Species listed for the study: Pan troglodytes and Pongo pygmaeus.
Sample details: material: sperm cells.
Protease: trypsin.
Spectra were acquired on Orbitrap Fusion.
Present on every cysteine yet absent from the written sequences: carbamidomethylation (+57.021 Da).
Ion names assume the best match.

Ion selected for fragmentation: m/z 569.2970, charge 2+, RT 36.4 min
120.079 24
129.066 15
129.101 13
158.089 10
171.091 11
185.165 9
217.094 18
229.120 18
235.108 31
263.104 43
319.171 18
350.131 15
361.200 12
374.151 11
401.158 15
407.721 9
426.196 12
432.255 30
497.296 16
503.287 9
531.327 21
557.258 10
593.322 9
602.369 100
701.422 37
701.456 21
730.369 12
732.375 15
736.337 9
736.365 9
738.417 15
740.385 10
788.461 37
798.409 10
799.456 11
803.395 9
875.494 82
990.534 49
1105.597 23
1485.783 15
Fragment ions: {"y3 +GSR": 319.171, "y4 +L": 432.255, "y5 +V": 531.327, "y6 +A": 602.369, "y7 +V": 701.422, "y8 +S": 788.461, "y9 +S": 875.494, "y10 +D": 990.534, "b2 +FD": 263.104, "b3 +S": 350.131, "y1-17": 158.089, "a2": 235.108, "imm(F)": 120.079}
Ranked matches:
- FDSSVAVLGSR: 99%
Elemental formula: C49H80N14O17 | Calculated monoisotopic mass: 1136.5826 Da | Matched intensity: 59% | Backbone bonds with an ion: 8 of 10 | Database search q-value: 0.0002 | Observed mass: 1136.579 Da